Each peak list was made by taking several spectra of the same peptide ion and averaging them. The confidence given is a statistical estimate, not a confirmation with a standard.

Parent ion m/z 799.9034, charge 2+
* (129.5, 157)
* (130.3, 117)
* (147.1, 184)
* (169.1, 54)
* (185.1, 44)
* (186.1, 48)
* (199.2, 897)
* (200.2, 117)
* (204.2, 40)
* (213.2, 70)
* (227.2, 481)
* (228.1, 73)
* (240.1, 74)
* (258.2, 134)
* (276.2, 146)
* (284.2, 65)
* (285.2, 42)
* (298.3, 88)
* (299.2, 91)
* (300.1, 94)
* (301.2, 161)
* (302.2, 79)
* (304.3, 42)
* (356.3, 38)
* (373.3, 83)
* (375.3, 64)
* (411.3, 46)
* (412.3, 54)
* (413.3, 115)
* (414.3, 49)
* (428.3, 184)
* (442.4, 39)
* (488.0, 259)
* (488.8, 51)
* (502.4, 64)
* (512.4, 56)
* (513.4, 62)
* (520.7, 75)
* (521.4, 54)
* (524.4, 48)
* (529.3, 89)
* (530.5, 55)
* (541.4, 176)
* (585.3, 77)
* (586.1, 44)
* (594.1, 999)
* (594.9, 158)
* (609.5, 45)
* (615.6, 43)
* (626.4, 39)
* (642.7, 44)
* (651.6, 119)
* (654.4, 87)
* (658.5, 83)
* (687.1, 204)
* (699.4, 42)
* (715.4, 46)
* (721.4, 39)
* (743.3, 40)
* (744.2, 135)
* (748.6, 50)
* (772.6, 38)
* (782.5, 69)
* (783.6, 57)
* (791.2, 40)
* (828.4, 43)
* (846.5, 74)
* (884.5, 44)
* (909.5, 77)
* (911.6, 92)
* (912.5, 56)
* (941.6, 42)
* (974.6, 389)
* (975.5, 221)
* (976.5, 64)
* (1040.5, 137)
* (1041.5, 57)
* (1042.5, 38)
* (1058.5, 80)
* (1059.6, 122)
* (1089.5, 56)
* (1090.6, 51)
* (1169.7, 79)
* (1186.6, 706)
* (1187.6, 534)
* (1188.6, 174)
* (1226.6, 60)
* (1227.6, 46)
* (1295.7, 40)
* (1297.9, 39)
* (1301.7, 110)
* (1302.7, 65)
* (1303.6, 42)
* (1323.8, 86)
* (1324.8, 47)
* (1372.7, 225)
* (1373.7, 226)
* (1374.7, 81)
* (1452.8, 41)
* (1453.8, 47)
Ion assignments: y1 +K (147.1) | y2 +E (276.2) | y3 +V (375.3) | y5 +PW (658.5) | y7 +C[+57.0215]R (974.6) | y7^2+ (488.0) | y8 +D (1089.5) | y9 +P (1186.6) | y9^2+ (594.1) | y10 +D (1301.7) | y10^2+ (651.6) | y11 +A (1372.7) | y11^2+ (687.1) | b2 +LI (227.2) | b3 +A (298.3) | b4 +D (413.3) | b8 (941.6) | b11 +PWV (1323.8) | b12 +E (1452.8) | y2-H2O (258.2) | a2 (199.2) | a11 (1295.7) | y7 isotope (975.5) | y9 isotope (1187.6) | y10 isotope (1302.7) | b11 isotope (1324.8) | y11 isotope (1373.7)
Peptide matches:
#1 LIADPDC[+57.0215]RPWVEK (confidence 99%)
Share of listed intensity explained: 56% | Bond coverage: 9 of 12 | Order not shown by the fragments: C7-R8, P9-W10

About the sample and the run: The sample was prepared from Zea mays. Fragmentation was carried out by HCD. Fragment tolerance: 0.5 m/z.